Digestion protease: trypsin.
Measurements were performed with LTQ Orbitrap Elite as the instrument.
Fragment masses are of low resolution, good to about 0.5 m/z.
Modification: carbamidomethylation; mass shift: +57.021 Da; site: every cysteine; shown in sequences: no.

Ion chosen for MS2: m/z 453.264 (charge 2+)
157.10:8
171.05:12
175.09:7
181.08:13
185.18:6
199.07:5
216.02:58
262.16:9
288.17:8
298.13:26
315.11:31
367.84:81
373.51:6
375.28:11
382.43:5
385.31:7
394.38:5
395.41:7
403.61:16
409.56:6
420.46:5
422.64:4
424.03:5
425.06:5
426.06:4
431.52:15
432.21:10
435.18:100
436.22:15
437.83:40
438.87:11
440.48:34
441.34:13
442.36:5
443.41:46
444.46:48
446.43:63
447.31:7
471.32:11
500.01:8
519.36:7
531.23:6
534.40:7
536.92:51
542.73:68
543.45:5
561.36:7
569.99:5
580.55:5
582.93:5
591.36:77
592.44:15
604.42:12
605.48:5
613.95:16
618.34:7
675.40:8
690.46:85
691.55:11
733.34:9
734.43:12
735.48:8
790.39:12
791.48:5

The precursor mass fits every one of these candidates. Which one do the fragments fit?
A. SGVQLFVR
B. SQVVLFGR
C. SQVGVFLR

C, peptide SQVGVFLR. Count the b and y ions that match: 3 for A, 6 for B and 11 for C.

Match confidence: secure, 99%
Fragment ions: y1 at 175.09; y2 at 288.17; y3 at 435.18; y4 at 534.40; y5 at 591.36; y6 at 690.46; b2 at 216.02; b3 at 315.11; b5 at 471.32; b6 at 618.34; y1-H2O at 157.10; b2-NH3 at 199.07; b3-NH3 at 298.13; p-H2O^2 at 444.46; y3+i at 436.22; y5+i at 592.44; y6+i at 691.55